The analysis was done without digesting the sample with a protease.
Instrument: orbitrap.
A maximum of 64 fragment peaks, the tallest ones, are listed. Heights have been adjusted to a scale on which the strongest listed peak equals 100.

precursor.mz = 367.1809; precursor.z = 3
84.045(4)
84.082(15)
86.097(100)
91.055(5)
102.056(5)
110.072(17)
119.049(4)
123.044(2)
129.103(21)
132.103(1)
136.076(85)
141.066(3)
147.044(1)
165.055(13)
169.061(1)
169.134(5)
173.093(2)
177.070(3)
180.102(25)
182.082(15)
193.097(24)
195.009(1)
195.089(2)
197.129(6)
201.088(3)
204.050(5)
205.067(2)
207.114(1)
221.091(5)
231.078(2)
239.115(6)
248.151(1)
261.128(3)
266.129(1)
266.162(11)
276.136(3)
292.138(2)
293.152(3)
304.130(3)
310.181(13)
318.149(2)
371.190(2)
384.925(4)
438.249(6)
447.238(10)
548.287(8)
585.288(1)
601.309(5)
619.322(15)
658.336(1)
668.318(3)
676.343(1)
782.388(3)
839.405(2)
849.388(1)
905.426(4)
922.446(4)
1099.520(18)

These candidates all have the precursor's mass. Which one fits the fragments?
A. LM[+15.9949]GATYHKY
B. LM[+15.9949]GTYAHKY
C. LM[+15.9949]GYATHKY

It is C, LM[+15.9949]GYATHKY. Matched b and y ion counts: 7 for A, 7 for B and 9 for C.

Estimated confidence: confident, 99%
Labelled peaks: 86.097 imm. L/I; 136.076 imm. Y; 193.097 internal GY-CO; 110.072 imm. H; 182.082 y1; 619.322 y5; 84.082 imm. K-NH3; 310.181 y2; 266.162 internal HK; 447.238 y3; 548.287 y4; 197.129 b2-CH4SO; 438.249 internal ATHK; 239.115 internal TH; 221.091 internal GY; 601.309 y5-H2O; 922.446 y8-CH4SO; 177.070 internal M[+15.9949]G-CO; 782.388 y6; 261.128 b2; 293.152 y2-NH3; 173.093 internal AT; 839.405 y7; 205.067 internal M[+15.9949]G; 318.149 b3; 266.129 y4-NH3++